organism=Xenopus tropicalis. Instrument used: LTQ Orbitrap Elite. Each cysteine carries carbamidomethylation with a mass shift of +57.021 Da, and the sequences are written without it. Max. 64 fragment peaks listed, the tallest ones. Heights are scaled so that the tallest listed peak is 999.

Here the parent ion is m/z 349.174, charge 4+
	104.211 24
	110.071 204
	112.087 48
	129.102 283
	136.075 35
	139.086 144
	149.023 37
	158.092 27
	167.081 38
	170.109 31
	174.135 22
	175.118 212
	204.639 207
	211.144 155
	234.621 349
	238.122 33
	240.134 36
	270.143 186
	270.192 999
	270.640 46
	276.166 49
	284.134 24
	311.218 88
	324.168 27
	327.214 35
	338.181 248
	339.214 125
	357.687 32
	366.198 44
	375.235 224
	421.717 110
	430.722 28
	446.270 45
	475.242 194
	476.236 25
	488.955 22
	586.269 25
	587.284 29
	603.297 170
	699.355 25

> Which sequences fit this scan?
1) RLS[Phospho]PEKQHYR - 99%

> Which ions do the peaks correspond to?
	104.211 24 ?
	110.071 204 Imm-H
	112.087 48 Imm-R-NH3
	129.102 283 ?
	136.075 35 Imm-Y
	139.086 144 ?
	149.023 37 ?
	158.092 27 y1-NH3
	167.081 38 ?
	170.109 31 b3-H3PO4++
	174.135 22 ?
	175.118 212 y1
	204.639 207 ?
	211.144 155 ?
	234.621 349 ?
	238.122 33 y3++
	240.134 36 ?
	270.143 186 ?
	270.192 999 b2
	270.640 46 ?
	276.166 49 ?
	284.134 24 ?
	311.218 88 ?
	324.168 27 ?
	327.214 35 ?
	338.181 248 y2
	339.214 125 b3-H3PO4
	357.687 32 y5-NH3++
	366.198 44 y5++
	375.235 224 ?
	421.717 110 y6-H2O++
	430.722 28 y6++
	446.270 45 ?
	475.242 194 y3
	476.236 25 ?
	488.955 22 ?
	586.269 25 y4-NH3
	587.284 29 ?
	603.297 170 y4
	699.355 25 ?

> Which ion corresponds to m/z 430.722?
The ion y6++ gives the peak at m/z 430.722; it corresponds to the last 6 residues (EKQHYR), charge 2+.

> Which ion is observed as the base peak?
mz=270.192; ion=b2; description=the first 2 residues (RL), charge 1+

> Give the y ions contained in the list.
y1, y2, y3, y4, y5 and y6.